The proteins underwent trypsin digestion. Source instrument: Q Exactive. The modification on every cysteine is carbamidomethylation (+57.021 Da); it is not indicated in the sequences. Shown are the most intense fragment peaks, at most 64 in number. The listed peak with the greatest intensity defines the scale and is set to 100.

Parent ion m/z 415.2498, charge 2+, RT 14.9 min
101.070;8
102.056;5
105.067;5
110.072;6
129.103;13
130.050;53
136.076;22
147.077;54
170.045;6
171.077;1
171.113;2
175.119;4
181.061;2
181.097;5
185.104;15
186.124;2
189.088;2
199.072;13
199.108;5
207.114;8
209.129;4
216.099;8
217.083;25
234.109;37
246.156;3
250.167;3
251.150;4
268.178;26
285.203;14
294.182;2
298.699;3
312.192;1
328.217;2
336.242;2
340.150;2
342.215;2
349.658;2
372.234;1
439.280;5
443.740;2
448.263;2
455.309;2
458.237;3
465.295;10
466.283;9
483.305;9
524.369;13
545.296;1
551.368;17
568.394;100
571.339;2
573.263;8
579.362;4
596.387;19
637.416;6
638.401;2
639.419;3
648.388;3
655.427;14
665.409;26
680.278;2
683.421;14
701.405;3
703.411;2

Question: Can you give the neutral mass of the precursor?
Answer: Evaluating 2 × (m/z − 1.00728) gives 828.485 Da.

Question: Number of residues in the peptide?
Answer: Length: 7 residues.

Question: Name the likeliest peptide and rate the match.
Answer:
- KRPTISQ 99%

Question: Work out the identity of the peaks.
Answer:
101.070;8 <Q immonium>
102.056;5 <unassigned>
105.067;5 <unassigned>
110.072;6 <unassigned>
129.103;13 <unassigned>
130.050;53 <y1-NH3+>
136.076;22 <unassigned>
147.077;54 <y1+>
170.045;6 <unassigned>
171.077;1 <unassigned>
171.113;2 <internal PT-CO>
175.119;4 <unassigned>
181.061;2 <unassigned>
181.097;5 <internal PT-H2O>
185.104;15 <unassigned>
186.124;2 <unassigned>
189.088;2 <unassigned>
199.072;13 <unassigned>
199.108;5 <internal PT>
207.114;8 <unassigned>
209.129;4 <unassigned>
216.099;8 <y2-H2O+>
217.083;25 <y2-NH3+>
234.109;37 <y2+>
246.156;3 <unassigned>
250.167;3 <unassigned>
251.150;4 <unassigned>
268.178;26 <b2-NH3+>
285.203;14 <b2+>
294.182;2 <internal PTI-H2O>
298.699;3 <b5++>
312.192;1 <internal PTI>
328.217;2 <unassigned>
336.242;2 <unassigned>
340.150;2 <unassigned>
342.215;2 <b6++>
349.658;2 <unassigned>
372.234;1 <unassigned>
439.280;5 <unassigned>
443.740;2 <unassigned>
448.263;2 <unassigned>
455.309;2 <a4+>
458.237;3 <unassigned>
465.295;10 <b4-H2O+>
466.283;9 <b4-NH3+>
483.305;9 <b4+>
524.369;13 <unassigned>
545.296;1 <y5+>
551.368;17 <unassigned>
568.394;100 <a5+>
571.339;2 <unassigned>
573.263;8 <unassigned>
579.362;4 <b5-NH3+>
596.387;19 <b5+>
637.416;6 <unassigned>
638.401;2 <unassigned>
639.419;3 <unassigned>
648.388;3 <unassigned>
655.427;14 <a6+>
665.409;26 <b6-H2O+>
680.278;2 <unassigned>
683.421;14 <b6+>
701.405;3 <y6+>
703.411;2 <unassigned>

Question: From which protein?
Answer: Uncharacterized ABC transporter ATP-binding protein YvrO (yvrO, A0A0B7GVA6, Treponema phagedenis), residues 222 to 228; it is shared, with other genes numbering 1.